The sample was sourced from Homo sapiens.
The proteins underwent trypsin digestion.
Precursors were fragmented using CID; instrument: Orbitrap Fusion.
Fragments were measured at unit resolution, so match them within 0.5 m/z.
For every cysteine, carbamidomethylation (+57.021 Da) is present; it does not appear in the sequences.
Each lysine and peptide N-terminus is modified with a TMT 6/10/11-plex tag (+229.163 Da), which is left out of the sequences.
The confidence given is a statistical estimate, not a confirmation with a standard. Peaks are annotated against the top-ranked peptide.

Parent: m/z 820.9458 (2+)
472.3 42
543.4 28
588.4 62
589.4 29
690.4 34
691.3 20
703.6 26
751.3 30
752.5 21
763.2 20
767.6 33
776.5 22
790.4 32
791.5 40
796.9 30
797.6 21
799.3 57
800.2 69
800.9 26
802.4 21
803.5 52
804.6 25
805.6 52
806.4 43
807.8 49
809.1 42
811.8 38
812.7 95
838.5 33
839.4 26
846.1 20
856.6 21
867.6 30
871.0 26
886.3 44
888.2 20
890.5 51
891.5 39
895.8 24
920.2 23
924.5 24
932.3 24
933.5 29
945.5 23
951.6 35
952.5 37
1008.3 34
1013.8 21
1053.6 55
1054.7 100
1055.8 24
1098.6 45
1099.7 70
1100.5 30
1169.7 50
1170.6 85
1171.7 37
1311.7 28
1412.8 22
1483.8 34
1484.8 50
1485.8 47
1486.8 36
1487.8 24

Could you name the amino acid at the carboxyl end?
R = arginine.

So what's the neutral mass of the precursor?
Subtract 1.00728 from the m/z and multiply the result by 2: 1639.877 Da.

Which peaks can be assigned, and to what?
y4 = 472.3, y5 = 543.4, y6 = 690.4, y7 = 803.5, y8 = 890.5, y9 = 1053.6, b3 = 588.4, b4 = 751.3, b5 = 838.5, b6 = 951.6, b7 = 1098.6, b8 = 1169.7, b6-H2O = 933.5, parent-H2O 2+ = 811.8, b3 isotope = 589.4, y6 isotope = 691.3, y7 isotope = 804.6

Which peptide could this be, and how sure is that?
TQEYSIFAPLSR
Assignment confidence: 99%

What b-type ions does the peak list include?
b3, b4, b5, b6, b7 and b8.

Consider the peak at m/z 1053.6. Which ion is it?
Peak at m/z 1053.6, assigned y9: the last 9 residues (YSIFAPLSR), charge 1+.

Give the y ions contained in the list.
y4, y5, y6, y7, y8 and y9.

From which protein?
Low-density lipoprotein receptor-related protein 10 (LRP10, Q7Z4F1), residues 471 to 482.